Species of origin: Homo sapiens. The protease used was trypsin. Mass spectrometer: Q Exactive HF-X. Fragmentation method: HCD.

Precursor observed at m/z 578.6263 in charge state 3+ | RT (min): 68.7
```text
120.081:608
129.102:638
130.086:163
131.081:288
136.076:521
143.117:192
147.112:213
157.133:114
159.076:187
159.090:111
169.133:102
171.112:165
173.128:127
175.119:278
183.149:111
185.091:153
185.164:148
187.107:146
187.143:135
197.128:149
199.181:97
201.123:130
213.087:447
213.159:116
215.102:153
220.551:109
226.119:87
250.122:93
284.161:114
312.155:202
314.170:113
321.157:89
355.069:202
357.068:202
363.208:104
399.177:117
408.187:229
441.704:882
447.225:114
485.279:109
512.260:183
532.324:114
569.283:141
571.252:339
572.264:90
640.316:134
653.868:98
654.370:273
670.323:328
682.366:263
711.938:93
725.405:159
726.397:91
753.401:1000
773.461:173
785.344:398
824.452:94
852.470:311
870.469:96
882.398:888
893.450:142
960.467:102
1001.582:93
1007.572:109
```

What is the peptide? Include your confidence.
GFGHIGIAVPDVYSACK, 99%

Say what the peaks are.
147.11 (y1); 250.12 (y2); 321.16 (y3); 408.19 (y4); 571.25 (y5); 670.32 (y6); 785.34 (y7); 882.40 (y8); 441.70 (y8²⁺); 399.18 (b4); 512.26 (b5); 569.28 (b6); 682.37 (b7); 753.40 (b8); 852.47 (b9); 129.10 (y1-H2O); 130.09 (y1-NH3); 654.37 (a7); 725.41 (a8); 131.08 (internal SA-CO); 143.12 (internal IG-CO); 159.08 (internal SA); 169.13 (internal VP-CO); 171.11 (internal IG); 185.09 (internal PD-CO); 187.11 (internal DV-CO); 197.13 (internal VP); 213.09 (internal PD); 215.10 (internal DV); 312.16 (internal VPD); 120.08 (immonium F); 136.08 (immonium Y)

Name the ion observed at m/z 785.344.
m/z 785.344 is due to y7, that is, the last 7 residues (DVYSACK), charge 1+.

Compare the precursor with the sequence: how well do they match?
The computed m/z is 578.6275; the error is therefore -2.1 ppm.